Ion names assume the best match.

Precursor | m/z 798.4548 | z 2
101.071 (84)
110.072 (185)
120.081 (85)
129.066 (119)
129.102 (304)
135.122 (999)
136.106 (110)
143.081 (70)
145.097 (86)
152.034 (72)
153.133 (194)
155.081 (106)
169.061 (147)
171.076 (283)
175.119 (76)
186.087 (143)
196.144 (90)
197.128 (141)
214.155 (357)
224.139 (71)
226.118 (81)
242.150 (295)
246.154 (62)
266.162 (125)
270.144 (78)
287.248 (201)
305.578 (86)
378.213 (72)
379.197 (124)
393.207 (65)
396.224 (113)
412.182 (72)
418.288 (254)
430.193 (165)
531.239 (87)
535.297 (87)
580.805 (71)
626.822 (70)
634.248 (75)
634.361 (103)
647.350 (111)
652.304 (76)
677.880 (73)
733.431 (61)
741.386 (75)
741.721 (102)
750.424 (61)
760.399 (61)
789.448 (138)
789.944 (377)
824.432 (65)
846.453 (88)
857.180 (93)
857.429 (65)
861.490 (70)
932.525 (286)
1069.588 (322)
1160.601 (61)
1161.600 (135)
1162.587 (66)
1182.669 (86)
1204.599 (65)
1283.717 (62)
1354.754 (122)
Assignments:
m/z 153.133: y1 +K(+6)
m/z 287.248: y2 +K(+6)
m/z 418.288: y3 +M
m/z 634.361: y5 +TD
m/z 733.431: y6 +V
m/z 861.490: y7 +Q
m/z 932.525: y8 +A
m/z 1069.588: y9 +H
m/z 535.297: y9 2+
m/z 1182.669: y10 +L
m/z 1283.717: y11 +T
m/z 1354.754: y12 +A
m/z 677.880: y12 2+
m/z 242.150: b2 +QI
m/z 135.122: y1-H2O
m/z 136.106: y1-NH3
m/z 224.139: b2-H2O
m/z 396.224: b4-H2O
m/z 647.350: b6-NH3
m/z 846.453: b8-NH3
m/z 1160.601: b11-H2O
m/z 1161.600: b11-NH3
m/z 580.805: b11-H2O 2+
m/z 101.071: a1
m/z 214.155: a2
m/z 789.448: p-H2O 2+
m/z 789.944: p-NH3 2+
m/z 266.162: internal-MK(+6)
m/z 110.072: Imm-H
Candidate: QIATLHAQVTDMK(+6)K(+6) - confident
Mods: a heavy SILAC label on K13 and a heavy SILAC label on K14 | Chemical formula: C56[13C]12H118N20O21S | Monoisotopic mass: 1594.8904 Da | Intensity explained: 60% | Taxon: Mus musculus | Observed mass: 1594.895 Da | Residues the ladder does not order: Q1-I2, T10-D11

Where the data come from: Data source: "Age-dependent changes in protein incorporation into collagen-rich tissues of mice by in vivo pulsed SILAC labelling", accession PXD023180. In terms of species, the sample is from Mus musculus. Bone/cartilage: DTT/IAA, 4 M GuHCl, trypsin; plasma and cryomilled skin: urea/SDS extraction, methanol/chloroform precipitation, trypsin; C18 SPE. Nano-LC (50 cm EASY-Spray, 60 min gradient) on Orbitrap Fusion Lumos or Q Exactive HF. Sample details: treatment: pulsed SILAC heavy lysine diet. Digestion of the proteins employed trypsin. The fragments were produced by HCD.